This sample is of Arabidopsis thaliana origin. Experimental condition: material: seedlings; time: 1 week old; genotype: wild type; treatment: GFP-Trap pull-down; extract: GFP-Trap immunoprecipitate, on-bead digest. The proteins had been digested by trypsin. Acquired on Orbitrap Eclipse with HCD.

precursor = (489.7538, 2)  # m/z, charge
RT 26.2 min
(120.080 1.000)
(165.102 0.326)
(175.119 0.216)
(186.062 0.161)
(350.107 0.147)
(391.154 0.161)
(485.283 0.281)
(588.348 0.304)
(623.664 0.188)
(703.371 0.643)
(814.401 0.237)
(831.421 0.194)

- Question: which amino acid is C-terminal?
  Arginine (R)

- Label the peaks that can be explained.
  175.119: y1 | 588.348: y5 | 703.371: y6 | 831.421: y7 | 391.154: b3 | 814.401: y7-NH3 | 120.080: immonium F

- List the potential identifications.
  FQDVSNIR - 99%

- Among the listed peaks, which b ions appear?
  b3.

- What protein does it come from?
  At1g69680/T6C23_12 (At1g69680, Q94C15), residues 24 to 31; it is shared, with other genes numbering 1.

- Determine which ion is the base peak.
  Ion immonium F is the peak at m/z 120.080: the immonium ion of phenylalanine.

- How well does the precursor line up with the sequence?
  The theoretical value, m/z 489.7538, yields a relative error of 0.0 ppm.